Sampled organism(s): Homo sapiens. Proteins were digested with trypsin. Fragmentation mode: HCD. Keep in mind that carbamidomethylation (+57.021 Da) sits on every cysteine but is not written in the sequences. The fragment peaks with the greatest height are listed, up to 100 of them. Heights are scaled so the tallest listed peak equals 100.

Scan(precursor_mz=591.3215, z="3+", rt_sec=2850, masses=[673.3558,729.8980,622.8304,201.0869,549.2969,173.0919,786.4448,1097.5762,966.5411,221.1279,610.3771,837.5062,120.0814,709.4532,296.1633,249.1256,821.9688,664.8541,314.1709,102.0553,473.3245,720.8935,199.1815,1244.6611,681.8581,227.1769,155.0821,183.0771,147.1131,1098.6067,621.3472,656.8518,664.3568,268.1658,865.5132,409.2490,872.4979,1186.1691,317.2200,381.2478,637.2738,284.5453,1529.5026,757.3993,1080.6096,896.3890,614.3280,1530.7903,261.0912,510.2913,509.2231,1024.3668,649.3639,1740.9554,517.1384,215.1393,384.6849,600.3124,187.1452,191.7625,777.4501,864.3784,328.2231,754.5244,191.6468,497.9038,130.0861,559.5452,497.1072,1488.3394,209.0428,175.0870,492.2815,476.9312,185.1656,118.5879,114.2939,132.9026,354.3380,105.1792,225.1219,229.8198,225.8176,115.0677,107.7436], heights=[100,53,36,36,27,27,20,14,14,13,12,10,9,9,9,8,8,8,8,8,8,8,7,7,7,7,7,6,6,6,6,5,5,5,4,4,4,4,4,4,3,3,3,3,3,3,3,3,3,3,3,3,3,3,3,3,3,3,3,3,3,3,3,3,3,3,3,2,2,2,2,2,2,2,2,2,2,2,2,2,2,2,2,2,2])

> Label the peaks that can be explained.
- a1, 102.06
- immonium F, 120.08
- y1-NH3, 130.09
- y1, 147.11
- a2, 173.09
- b2-H2O, 183.08
- int LT-CO, 187.15
- int LL-CO, 199.18
- b2, 201.09
- int LT, 215.14
- int TF-CO, 221.13
- int LL, 227.18
- int TF, 249.13
- int ME, 261.09
- b3-H2O, 296.16
- b3, 314.17
- y3, 317.22
- int LLT, 328.22
- b4-H2O, 409.25
- y4, 473.32
- b5-H2O, 510.29
- y9^2, 549.30
- y5, 610.38
- y10-NH3^2, 614.33
- y10^2, 622.83
- y11-H2O^2, 664.36
- y11-NH3^2, 664.85
- y11^2, 673.36
- y6, 709.45
- y12-H2O^2, 720.89
- y12^2, 729.90
- y13^2, 786.44
- y14^2, 821.97
- y7, 837.51
- y8, 966.54
- y9, 1097.58
- y10, 1244.66

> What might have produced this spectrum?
{"EALLTFMEQVHRGIK": "firm"}

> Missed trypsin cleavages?
n = 1; after R12.